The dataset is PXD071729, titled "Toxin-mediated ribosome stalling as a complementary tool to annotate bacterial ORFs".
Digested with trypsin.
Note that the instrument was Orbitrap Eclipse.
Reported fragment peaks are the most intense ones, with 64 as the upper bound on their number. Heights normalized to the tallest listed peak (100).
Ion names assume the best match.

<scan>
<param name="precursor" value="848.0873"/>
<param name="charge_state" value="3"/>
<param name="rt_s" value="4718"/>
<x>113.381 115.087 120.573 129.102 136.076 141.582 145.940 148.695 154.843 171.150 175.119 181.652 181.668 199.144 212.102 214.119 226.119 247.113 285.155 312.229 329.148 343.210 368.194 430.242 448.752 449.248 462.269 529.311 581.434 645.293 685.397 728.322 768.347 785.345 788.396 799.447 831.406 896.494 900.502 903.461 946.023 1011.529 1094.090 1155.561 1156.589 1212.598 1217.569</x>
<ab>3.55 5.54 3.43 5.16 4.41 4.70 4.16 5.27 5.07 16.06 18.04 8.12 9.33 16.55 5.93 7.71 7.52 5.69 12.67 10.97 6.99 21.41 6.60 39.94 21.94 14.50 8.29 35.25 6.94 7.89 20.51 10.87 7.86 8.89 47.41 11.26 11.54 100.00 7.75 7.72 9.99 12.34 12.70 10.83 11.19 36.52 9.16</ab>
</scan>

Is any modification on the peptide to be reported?
The answer is no.

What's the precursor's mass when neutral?
In daltons, 2541.240, from (m/z − 1.00728) × 3.

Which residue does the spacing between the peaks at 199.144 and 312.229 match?
The gap amounts to 113.085; the matching residue is leucine or isoleucine (L/I) at residue mass 113.084.

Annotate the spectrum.
136.076 = Y immonium, 171.150 = a(2), 175.119 = y(1), 199.144 = b(2), 212.102 = internal PN, 285.155 = internal GLGG, 312.229 = b(3), 343.210 = y(3), 368.194 = internal PNGV, 430.242 = y(4), 448.752 = y(9)++, 529.311 = y(5), 685.397 = y(7), 799.447 = y(8), 896.494 = y(9), 1011.529 = y(10), 1155.561 = y(12), 1212.598 = y(13), 1217.569 = b(13)

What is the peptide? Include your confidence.
VVLANDYSGPGSGLGGSDPNGVVSPAR
Est. probability: 99%

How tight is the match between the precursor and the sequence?
Error in ppm: -2.3 (calculated m/z 848.0893).

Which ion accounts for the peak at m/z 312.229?
The signal at m/z 312.229 is annotated b(3): the first 3 residues (VVL), charge 1+.